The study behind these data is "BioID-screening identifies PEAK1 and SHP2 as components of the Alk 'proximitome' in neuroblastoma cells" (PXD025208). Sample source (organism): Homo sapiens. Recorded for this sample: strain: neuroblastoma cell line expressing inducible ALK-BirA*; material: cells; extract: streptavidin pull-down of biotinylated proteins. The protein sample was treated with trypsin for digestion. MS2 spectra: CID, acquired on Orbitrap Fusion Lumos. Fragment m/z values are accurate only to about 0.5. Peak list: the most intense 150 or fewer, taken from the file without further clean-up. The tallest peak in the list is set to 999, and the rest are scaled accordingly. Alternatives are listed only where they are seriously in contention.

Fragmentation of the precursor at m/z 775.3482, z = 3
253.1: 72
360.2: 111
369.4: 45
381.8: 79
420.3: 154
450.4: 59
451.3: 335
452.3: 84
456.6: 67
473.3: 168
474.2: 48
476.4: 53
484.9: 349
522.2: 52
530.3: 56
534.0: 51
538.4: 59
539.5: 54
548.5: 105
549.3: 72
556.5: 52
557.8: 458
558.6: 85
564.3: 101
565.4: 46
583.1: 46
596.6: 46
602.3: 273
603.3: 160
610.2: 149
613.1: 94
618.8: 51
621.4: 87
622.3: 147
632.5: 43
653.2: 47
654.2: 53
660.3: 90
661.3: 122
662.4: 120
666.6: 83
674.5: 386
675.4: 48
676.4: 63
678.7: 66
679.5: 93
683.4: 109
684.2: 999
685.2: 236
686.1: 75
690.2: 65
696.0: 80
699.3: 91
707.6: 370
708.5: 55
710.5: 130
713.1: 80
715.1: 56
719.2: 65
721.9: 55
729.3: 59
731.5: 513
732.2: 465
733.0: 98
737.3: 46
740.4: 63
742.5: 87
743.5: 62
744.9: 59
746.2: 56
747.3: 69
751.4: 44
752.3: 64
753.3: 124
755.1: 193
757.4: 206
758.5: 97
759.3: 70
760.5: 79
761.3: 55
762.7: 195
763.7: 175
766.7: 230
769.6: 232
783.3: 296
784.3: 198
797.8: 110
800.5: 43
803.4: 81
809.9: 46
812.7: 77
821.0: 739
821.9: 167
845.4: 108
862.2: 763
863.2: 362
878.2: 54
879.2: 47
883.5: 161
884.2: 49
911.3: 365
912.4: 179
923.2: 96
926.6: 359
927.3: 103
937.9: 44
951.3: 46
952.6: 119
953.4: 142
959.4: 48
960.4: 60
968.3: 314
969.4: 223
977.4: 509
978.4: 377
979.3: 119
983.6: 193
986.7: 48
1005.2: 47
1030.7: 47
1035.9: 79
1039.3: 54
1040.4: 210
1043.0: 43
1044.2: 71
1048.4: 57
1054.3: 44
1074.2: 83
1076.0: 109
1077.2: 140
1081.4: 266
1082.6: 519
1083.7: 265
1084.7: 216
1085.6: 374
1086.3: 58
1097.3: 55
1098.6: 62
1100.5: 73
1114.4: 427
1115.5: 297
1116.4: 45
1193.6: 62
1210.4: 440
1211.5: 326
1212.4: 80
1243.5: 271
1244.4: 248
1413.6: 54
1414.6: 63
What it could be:
  [+304.2071]-DC[+45.9877]DVQGLEHDMEEINAR (99%)
Modifications: a TMTpro tag on the N-terminus and methylthio (MMTS) blocking on C2
Molecular formula: C87[13C]7H151N25[15N]2O35S3
Calculated mass: 2323.0204 Da
Mass error: +1.0 ppm
Intensity explained: 47%
Backbone bonds with an ion: 13 of 16
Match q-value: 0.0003
From protein: Microtubule-actin cross-linking factor 1, isoforms 6/7 (MACF1, O94854)
Position in protein: 1435-1451
Precursor neutral mass: 2323.023 Da
Fragment annotation:
| m/z | ion |
|---|---|
| 360.2 | y3 |
| 473.3 | y4 |
| 602.3 | y5 |
| 977.4 | y8 |
| 1114.4 | y9 |
| 557.8 | y9^2 |
| 1243.5 | y10 |
| 622.3 | y10^2 |
| 1413.6 | y12 |
| 707.6 | y12^2 |
| 821.0 | y14^2 |
| 420.3 | b1 |
| 684.2 | b3 |
| 783.3 | b4 |
| 911.3 | b5 |
| 968.3 | b6 |
| 1081.4 | b7 |
| 1210.4 | b8 |
| 674.5 | b9^2 |
| 797.8 | b11^2 |
| 926.6 | b13^2 |
| 1040.4 | b15^2 |
| 959.4 | y8-H2O |
| 951.3 | b6-NH3 |
| 731.5 | y6 or b10^2 |
| 862.2 | y7 or b12^2 |
| 474.2 | y4 13C |
| 685.2 | b3 13C |
| 912.4 | b5 13C |
| 969.4 | b6 13C |
| 978.4 | y8 13C |
| 1115.5 | y9 13C |
| 1211.5 | b8 13C |
| 1244.4 | y10 13C |